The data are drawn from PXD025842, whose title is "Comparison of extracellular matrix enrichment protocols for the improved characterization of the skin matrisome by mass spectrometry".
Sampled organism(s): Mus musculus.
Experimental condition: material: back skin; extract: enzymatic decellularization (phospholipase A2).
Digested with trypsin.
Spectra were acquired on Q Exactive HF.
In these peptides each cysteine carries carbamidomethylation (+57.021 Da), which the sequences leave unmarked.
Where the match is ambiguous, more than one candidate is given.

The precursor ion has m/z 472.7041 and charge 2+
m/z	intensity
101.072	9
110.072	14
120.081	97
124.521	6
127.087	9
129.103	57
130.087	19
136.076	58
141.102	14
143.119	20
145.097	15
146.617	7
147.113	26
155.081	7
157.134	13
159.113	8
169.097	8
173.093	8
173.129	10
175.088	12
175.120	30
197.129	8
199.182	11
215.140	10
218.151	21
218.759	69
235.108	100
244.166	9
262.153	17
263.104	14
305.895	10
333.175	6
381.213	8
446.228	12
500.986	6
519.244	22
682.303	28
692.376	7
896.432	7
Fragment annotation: Imm-F 120.081, y1-H2O+ 129.103, y1-NH3+ 130.087, Imm-Y 136.076, y1+ 147.113, y2+ 218.151, a2+ 235.108, b2+ 263.104, y3+ 333.175, y5+ 519.244, y6+ 682.303
Best hit: DFYGEDAK (0.99)
PTMs: none | Molecular formula: C42H57N9O16 | Precursor error: +1.4 ppm | Cleavages seen: 5 of 7 | Neutral mass: 943.394 Da | Stretches of unproven order: D1-F2, G4-E5